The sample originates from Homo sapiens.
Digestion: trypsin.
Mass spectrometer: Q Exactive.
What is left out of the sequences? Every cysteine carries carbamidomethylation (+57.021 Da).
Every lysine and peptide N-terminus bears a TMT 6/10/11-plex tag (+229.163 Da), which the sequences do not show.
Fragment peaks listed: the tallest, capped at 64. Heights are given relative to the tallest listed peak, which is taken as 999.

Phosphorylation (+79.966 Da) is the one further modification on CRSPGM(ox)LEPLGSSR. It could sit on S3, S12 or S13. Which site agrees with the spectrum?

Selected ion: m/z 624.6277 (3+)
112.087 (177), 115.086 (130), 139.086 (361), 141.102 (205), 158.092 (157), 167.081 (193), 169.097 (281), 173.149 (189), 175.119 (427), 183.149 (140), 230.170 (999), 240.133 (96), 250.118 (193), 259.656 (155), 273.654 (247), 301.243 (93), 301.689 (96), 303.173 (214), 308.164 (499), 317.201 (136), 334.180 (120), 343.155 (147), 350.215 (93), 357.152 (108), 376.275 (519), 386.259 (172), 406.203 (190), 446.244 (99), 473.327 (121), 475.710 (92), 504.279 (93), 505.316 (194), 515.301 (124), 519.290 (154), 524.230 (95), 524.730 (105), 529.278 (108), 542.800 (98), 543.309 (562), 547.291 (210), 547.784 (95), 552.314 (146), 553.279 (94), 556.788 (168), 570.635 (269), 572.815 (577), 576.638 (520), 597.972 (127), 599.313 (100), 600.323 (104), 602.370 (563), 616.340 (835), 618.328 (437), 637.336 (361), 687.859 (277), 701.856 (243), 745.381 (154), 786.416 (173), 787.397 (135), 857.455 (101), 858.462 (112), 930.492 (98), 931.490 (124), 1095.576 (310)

y(4) at 406.203, y(5) at 519.290 and y(6) at 616.340: consistent with S3, not with S12. Agreement with y(4) at 406.203, y(5) at 519.290 and y(6) at 616.340 is found for S3 but not for S13. The peptide is CRS(ph)PGM(ox)LEPLGSSR, with the modification on S3.

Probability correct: 99%
Marked peaks: y(1) = 175.119, y(4) = 406.203, y(5) = 519.290, y(6) = 616.340, y(7) = 745.381, y(8) = 858.462, b(2)++ = 273.654, b(3)++ = 357.152, y(1)-NH3 = 158.092, y(6)-NH3 = 599.313, y(11)-CH4SO = 1095.576, b(2)-NH3 = 529.278, b(3)-H3PO4++ = 308.164, immonium R-NH3 = 112.087, tag ion = 230.170